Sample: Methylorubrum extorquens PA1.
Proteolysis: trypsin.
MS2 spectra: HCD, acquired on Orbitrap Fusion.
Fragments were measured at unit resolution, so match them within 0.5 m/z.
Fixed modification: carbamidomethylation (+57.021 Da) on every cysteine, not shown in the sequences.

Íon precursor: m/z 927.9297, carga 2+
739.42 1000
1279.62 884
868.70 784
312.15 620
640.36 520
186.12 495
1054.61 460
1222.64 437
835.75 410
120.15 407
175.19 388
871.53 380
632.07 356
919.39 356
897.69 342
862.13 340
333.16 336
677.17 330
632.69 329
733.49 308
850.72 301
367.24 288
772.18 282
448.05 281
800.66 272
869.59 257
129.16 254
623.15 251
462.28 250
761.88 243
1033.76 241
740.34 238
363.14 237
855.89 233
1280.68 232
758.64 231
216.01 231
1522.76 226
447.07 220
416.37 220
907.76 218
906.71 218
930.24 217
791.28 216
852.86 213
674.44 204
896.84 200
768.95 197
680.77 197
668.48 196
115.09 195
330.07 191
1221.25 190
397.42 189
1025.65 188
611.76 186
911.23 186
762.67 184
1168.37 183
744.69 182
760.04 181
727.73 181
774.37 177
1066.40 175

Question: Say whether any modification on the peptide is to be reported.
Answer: Yes - carbamylation on the N-terminus.

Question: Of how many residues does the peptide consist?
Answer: Number of residues: 17.

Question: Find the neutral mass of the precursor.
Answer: 1853.845 Da, the result of (m/z minus 1.00728) times 2.

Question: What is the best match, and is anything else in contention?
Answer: [+43.0058]-AAFGGEGPAWEAENLHR
Probability correct: 0.85
Other candidates: none of these, probability 0.15

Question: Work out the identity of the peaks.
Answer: 739.42 y6, 1279.62 y11, 312.15 y2, 640.36 y11^2, 186.12 b2, 1054.61 y8, 1222.64 y10, 835.75 y15^2, 120.15 Imm-F, 175.19 y1, 919.39 precursor-18^2, 333.16 b3, 733.49 y13^2, 761.88 y14^2, 740.34 y6+i, 1280.68 y11+i, 1522.76 y14, 668.48 y5, 115.09 b1, 611.76 y10^2